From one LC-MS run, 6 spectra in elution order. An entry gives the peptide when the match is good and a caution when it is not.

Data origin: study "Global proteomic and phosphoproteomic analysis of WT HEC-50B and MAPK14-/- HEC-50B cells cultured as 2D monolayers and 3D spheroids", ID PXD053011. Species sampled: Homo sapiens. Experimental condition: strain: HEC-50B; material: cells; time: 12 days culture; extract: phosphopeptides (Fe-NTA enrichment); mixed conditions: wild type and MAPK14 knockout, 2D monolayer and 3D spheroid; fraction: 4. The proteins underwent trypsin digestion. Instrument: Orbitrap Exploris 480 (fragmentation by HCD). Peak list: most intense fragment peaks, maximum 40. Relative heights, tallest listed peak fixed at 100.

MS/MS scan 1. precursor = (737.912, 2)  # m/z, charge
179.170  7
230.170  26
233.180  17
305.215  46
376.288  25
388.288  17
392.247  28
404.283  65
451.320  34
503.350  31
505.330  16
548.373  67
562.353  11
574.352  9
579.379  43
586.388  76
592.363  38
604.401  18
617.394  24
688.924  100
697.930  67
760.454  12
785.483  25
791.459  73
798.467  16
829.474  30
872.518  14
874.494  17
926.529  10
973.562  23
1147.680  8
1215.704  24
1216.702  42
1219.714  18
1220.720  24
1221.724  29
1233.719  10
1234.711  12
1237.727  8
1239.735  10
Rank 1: [+304.2071]-VVT[+79.9663]PDQK[+304.2071] (high)
Mods: a TMTpro tag on the N-terminus, phosphorylation on T3 and a TMTpro tag on K7
Elemental formula: C50[13C]14H110N11[15N]4O21P
Ions assigned:
305.22: tag ion
376.29: a1
404.28: b1
451.32: y1
503.35: b2
562.35: y2-NH3
579.38: y2
586.39: b3-H3PO4
688.92: precursor-H3PO4++
791.46: y4
798.47: b5-H3PO4
874.49: y5-H3PO4
926.53: b6-H3PO4
973.56: y6-H3PO4

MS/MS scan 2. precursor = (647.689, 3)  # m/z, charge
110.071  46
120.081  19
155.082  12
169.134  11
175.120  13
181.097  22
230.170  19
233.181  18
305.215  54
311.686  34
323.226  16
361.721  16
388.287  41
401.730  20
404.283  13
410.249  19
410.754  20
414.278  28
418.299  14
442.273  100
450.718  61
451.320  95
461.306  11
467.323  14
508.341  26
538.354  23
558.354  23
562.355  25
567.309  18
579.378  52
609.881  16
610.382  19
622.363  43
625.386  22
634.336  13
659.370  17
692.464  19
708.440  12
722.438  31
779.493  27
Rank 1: [+304.2071]-HPT[+79.9663]PTMLSIQK[+304.2071] (high)
Mods: a TMTpro tag on the N-terminus, phosphorylation on T3 and a TMTpro tag on K11
Elemental formula: C71[13C]14H144N17[15N]4O25PS
Ions assigned:
110.07: imm H
305.22: tag ion
311.69: b3-H3PO4++
414.28: a1
442.27: b1
450.72: b5-H2O++
451.32: y1
562.36: y2-NH3
579.38: y2
622.36: b3-H3PO4
692.46: y3
779.49: y4

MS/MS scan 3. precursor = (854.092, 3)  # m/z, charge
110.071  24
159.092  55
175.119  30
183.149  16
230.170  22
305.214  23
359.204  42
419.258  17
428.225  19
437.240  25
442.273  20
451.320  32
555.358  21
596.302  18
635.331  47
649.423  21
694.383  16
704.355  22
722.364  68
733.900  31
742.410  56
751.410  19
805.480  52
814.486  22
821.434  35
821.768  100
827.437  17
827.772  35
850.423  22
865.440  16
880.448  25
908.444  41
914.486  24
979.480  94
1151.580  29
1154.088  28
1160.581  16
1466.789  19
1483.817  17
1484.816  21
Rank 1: [+304.2071]-NTDSWAPPLEIVNHRS[+79.9663]PSR (high)
Mods: a TMTpro tag on the N-terminus and phosphorylation on S16
Elemental formula: C102[13C]7H172N31[15N]2O36P
Ions assigned:
110.07: imm H
159.09: imm W
175.12: y1
305.21: tag ion
359.20: y3
419.26: b1
428.23: y4-H3PO4
437.24: int. PPLE
635.33: b3
704.36: b4-H2O
722.36: b4
742.41: y13-H3PO4++
821.43: precursor-H3PO4+++
821.77: precursor-H3PO4+++ M+1
880.45: a5
908.44: b5
914.49: y16-H3PO4++
979.48: b6
1483.82: y13-H3PO4
1484.82: y13-H3PO4 M+1

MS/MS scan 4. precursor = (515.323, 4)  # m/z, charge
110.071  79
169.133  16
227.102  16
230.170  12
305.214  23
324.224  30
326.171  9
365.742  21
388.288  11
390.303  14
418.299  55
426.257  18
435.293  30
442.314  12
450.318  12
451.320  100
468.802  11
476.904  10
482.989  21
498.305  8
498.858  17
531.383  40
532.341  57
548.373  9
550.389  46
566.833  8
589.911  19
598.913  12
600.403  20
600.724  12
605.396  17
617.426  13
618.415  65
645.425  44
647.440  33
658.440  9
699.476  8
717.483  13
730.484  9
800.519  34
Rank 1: [+304.2071]-LNIHS[+79.9663]IIK[+304.2071]K[+304.2071] (very high)
Mods: a TMTpro tag on the N-terminus, phosphorylation on S5, a TMTpro tag on K8 and a TMTpro tag on K9
Elemental formula: C73[13C]21H164N17[15N]6O24P
Ions assigned:
110.07: imm H
305.21: tag ion
390.30: a1
418.30: b1
426.26: b5-H3PO4++
442.31: y2++
451.32: y1
498.86: y3++
532.34: b2
589.91: y5-H3PO4++
617.43: a3
645.43: b3
658.44: y6-H3PO4++

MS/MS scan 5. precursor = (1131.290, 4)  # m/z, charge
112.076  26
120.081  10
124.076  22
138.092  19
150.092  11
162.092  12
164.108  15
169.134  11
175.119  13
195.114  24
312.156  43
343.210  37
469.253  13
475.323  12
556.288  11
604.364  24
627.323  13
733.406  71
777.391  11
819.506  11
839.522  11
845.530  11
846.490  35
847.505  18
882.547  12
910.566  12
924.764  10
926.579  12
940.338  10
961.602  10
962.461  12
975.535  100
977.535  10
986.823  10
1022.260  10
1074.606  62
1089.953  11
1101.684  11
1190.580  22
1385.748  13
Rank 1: [+304.2071]-GLEELEVPVDPPPSSPAQEALDLLFNC[+57.0215]ESTEEASGS[+79.9663]PAR (high)
Mods: a TMTpro tag on the N-terminus, carbamidomethylation on C27 and phosphorylation on S36
Elemental formula: C185[13C]7H303N46[15N]2O73PS
Ions assigned:
120.08: imm F
175.12: y1
195.11: int. PP
312.16: int. PVD
343.21: y3
469.25: y5-H3PO4
475.32: b2
556.29: y6-H3PO4
604.36: b3
627.32: y7-H3PO4
733.41: b4
846.49: b5
975.54: b6
1074.61: b7
1385.75: b10

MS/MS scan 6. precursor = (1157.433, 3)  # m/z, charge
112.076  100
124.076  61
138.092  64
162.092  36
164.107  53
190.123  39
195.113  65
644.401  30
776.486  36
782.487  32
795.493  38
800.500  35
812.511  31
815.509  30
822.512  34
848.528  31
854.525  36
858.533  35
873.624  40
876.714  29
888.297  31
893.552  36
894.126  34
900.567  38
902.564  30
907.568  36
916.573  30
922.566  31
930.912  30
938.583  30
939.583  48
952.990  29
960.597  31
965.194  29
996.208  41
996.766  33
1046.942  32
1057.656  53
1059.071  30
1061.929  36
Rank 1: not identified